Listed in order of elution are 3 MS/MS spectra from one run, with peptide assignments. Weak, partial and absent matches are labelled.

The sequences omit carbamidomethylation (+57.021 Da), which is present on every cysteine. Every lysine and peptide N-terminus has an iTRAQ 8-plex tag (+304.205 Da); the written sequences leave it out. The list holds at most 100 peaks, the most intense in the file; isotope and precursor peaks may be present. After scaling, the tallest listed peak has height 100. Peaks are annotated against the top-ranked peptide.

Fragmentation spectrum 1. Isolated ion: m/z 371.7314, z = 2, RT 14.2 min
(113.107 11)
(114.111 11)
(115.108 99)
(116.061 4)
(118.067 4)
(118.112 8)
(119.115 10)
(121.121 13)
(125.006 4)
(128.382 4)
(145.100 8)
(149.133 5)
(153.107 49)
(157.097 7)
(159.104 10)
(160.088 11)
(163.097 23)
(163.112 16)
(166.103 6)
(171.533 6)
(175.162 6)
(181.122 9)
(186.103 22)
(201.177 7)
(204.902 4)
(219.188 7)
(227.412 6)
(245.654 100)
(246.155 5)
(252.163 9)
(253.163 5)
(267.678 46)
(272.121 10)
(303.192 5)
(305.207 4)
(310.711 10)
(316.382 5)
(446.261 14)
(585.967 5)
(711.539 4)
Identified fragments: none made
Potential peptides: no peptide assigned
Precursor neutral mass: 741.448 Da

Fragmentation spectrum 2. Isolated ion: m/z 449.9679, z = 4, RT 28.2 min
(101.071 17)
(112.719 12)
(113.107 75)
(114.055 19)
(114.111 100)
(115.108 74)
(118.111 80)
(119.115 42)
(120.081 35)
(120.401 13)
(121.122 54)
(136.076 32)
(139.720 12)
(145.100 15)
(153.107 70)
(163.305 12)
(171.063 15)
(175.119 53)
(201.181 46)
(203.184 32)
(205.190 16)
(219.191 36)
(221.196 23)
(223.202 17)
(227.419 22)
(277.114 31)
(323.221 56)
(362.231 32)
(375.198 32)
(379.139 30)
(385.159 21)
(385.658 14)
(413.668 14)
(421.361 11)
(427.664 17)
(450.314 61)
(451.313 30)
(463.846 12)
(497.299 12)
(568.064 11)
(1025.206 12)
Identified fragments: none made
Potential peptides: unassigned
Precursor neutral mass: 1795.842 Da

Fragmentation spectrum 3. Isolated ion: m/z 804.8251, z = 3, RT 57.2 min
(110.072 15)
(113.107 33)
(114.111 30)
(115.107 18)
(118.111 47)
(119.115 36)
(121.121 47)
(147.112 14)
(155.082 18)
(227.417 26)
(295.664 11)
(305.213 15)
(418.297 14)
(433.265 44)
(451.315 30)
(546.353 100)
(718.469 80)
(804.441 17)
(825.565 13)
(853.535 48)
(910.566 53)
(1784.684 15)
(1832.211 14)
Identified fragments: y1 +K at 451.315, y4 +PGL at 718.469, b1 +Q at 433.265, b2 +L at 546.353, b5 +PPL at 853.535, b6 +G at 910.566, internal GP at 155.082, cleaved tag at 305.213, reporter at 113.107, reporter at 114.111, reporter at 115.107, reporter at 118.111, reporter at 119.115, reporter at 121.121
Potential peptides:
- QLPPLGPSSSLLSLPGLK, probability 90%
Elemental formula: C97[13C]14H190N26[15N]2O30 | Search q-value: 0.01 | Precursor neutral mass: 2411.453 Da

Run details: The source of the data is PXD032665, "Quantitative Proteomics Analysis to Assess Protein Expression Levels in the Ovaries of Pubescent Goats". The sample derives from Capra hircus. Sample details: strain: Anhui white goat; material: ovary; itraq mix: prepubertal and pubertal ovaries. Digestion: trypsin. The measurements were made on Q Exactive HF.